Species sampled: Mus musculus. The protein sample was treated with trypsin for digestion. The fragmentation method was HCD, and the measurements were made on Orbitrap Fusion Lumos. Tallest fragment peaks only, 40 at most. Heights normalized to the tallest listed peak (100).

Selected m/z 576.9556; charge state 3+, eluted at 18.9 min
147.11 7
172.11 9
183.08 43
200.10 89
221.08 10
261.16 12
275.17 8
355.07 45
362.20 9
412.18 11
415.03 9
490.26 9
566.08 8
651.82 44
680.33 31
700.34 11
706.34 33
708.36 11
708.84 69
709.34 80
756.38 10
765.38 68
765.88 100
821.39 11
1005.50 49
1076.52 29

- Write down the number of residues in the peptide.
  17 residues long.

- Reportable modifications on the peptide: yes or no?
  Yes. Modification list: a diglycine remnant of ubiquitin on K10.

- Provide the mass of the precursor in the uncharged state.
  Subtract 1.00728 from the m/z and multiply the result by 3: 1727.845 Da.

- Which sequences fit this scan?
  AQIGGPEAGK(gg)SEQSGAK
How sure: 99%
Next best: none close

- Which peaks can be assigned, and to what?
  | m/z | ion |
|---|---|
| 147.11 | y1 |
| 172.11 | a2 |
| 183.08 | b2-NH3 |
| 200.10 | b2 |
| 275.17 | y3 |
| 362.20 | y4 |
| 490.26 | y5 |
| 651.82 | y12 2+ |
| 680.33 | y13 2+ |
| 706.34 | y7 |
| 708.84 | y14 2+ |
| 709.34 | y14 2+ isotope |
| 756.38 | y15-H2O 2+ |
| 765.38 | y15 2+ |
| 765.88 | y15 2+ isotope |
| 1005.50 | y9 |
| 1076.52 | y10 |

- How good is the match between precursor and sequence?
  The calculated m/z comes out at 576.9552, for an error of +0.7 ppm.